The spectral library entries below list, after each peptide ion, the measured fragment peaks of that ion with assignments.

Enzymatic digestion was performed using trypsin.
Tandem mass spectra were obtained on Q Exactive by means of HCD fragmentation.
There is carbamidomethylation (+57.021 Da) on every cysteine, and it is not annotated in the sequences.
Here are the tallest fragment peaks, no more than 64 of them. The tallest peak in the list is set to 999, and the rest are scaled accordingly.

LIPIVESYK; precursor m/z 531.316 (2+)
835.454/277 y7,
802.431/18,
738.402/156 y6,
703.360/44,
700.410/13,
677.245/15,
671.338/14,
630.309/23,
625.318/360 y5,
607.307/10 y5-H2O,
548.201/11,
533.255/21,
526.286/37 internal PIVES,
526.250/98 y4,
508.276/17,
508.239/25 y4-H2O,
467.257/16,
461.203/11,
449.133/13,
443.228/12,
439.254/46 internal PIVE,
418.231/379 y7²⁺,
397.207/107 y3,
331.197/13,
320.090/13,
316.149/36 internal VES,
310.212/62 internal PIV,
310.176/49 y2,
298.139/13 internal VES-H2O,
244.165/46,
229.118/46 internal VE,
227.175/94 b2,
223.107/14,
213.159/21 internal IV,
211.144/239 internal IP,
201.123/18 internal VE-CO,
199.180/568 a2,
185.165/22 internal IV-CO,
183.149/505 internal IP-CO,
175.119/18,
173.128/22,
171.149/17,
171.112/13,
147.113/119 y1,
143.118/37,
136.075/62 Imm-Y,
130.086/54 y1-NH3,
129.102/123 y1-H2O,
120.081/64,
110.071/25,
102.055/23 Imm-E,
92.829/11,
91.928/10,
86.097/999 Imm-L/I,
84.081/75 Imm-K-NH3,
84.045/12 Imm-E-H2O
Match probability: 0.99

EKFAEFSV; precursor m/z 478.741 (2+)
752.361/29 b6,
734.350/27 b6-H2O,
706.356/19,
674.313/25,
656.305/22,
651.312/17,
605.293/41 b5,
587.283/80 b5-H2O,
569.271/37,
527.261/24,
516.246/24,
504.247/20,
498.234/54,
495.224/29 internal FAEF,
476.249/36 b4,
474.235/30,
467.228/20,
458.242/60 b4-H2O,
456.223/21,
435.187/25 internal AEFS,
411.195/25 b7-H2O²⁺,
405.213/78 b3,
387.203/99 b3-H2O,
369.195/45,
351.166/35,
348.155/139 internal FAE,
346.140/28,
345.176/30,
334.176/33 y3-H2O,
327.166/30,
311.171/17,
309.156/19,
294.145/22 b5-H2O²⁺,
277.118/32 internal EF,
259.108/24 internal EF-H2O,
258.145/80 b2,
249.124/33 internal EF-CO,
240.134/182 b2-H2O,
235.108/124 internal FS,
231.149/33,
231.113/27,
222.123/44,
219.113/125 internal FA,
217.097/22 internal FS-H2O,
207.113/66 internal FS-CO,
205.118/714 y2,
201.087/50 internal AE,
195.113/23,
191.118/55 internal FA-CO,
187.108/126 y2-H2O,
159.113/224,
141.102/45,
136.076/23,
130.050/32,
129.102/286,
120.081/836 Imm-F,
118.087/912 y1,
102.055/161 a1,
91.925/34,
86.097/113,
84.081/259 Imm-K-NH3,
84.045/50 Imm-E-H2O,
72.081/999 Imm-V,
70.066/25
Match probability: 0.99

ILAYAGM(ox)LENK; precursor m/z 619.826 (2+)
1125.564/25 y10,
1061.564/25 y10-CH4SO,
1012.477/195 y9,
948.479/167 y9-CH4SO,
941.439/106 y8,
931.458/12,
877.441/85 y8-CH4SO,
778.375/152 y7,
714.377/96 y7-CH4SO,
707.339/122 y6,
697.349/12,
688.330/17,
650.319/17 y5,
643.341/67 y6-CH4SO,
623.285/12,
595.291/14,
586.322/16 y5-CH4SO,
559.288/14,
518.228/14,
504.318/22,
503.282/45 y4,
454.230/12,
439.164/13 internal YAGM(ox),
433.282/15,
419.229/20 internal LAYA,
391.234/156,
390.198/37 y3,
389.185/16 internal AGM(ox)L,
372.187/36 y3-H2O,
348.191/38 internal LAY,
326.171/16,
318.147/14 internal GM(ox)L,
306.145/27 internal AYA,
303.170/13,
298.212/140 b3,
294.181/16,
286.139/12,
276.101/36 internal AGM(ox),
261.156/107 y2,
245.128/34,
244.129/21 y2-NH3,
243.134/13 internal LE,
235.108/83 internal AY,
229.118/17,
227.175/523 b2,
226.118/17,
217.134/28,
207.113/153 internal AY-CO,
205.064/24 internal GM(ox),
204.134/18,
201.123/30,
199.180/721 a2,
185.128/34 internal LA,
157.133/34 internal LA-CO,
157.097/30,
147.113/78 y1,
136.076/171 Imm-Y,
130.086/38 y1-NH3,
129.102/158 y1-H2O,
120.081/17,
110.072/18,
102.055/23 Imm-E,
91.927/12,
86.097/999 Imm-L/I
Match probability: 0.99